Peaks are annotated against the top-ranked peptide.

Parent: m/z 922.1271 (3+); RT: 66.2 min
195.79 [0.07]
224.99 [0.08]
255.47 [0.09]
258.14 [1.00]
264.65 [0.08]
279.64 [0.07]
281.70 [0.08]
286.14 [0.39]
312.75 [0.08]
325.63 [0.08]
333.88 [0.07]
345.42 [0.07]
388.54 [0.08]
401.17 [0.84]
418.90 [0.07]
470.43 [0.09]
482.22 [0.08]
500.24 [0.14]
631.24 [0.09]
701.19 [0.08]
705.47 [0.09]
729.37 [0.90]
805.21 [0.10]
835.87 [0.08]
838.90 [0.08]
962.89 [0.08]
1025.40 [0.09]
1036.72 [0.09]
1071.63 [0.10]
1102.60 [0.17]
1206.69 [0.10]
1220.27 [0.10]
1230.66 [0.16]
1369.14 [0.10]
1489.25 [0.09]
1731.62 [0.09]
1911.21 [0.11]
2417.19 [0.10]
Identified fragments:
258.14,a2
729.37,y6
401.17,b3
286.14,b2
1102.60,y9
1230.66,y11
500.24,b4
2417.19,b21
482.22,b4-H2O
Sequences that fit:
1) (cam)-DLDVFLSVVDMNEGALFLPHFNSK (35%)
2) other (65%)

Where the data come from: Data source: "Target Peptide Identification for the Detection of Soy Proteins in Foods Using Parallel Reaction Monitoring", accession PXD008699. Sample organism: Glycine max. The sample: material: seed (soy ingredient); extract: Tris-HCl urea DTT PVPP buffer, tryptic digest. The enzyme used for digestion was trypsin. Setup: Q Exactive, HCD.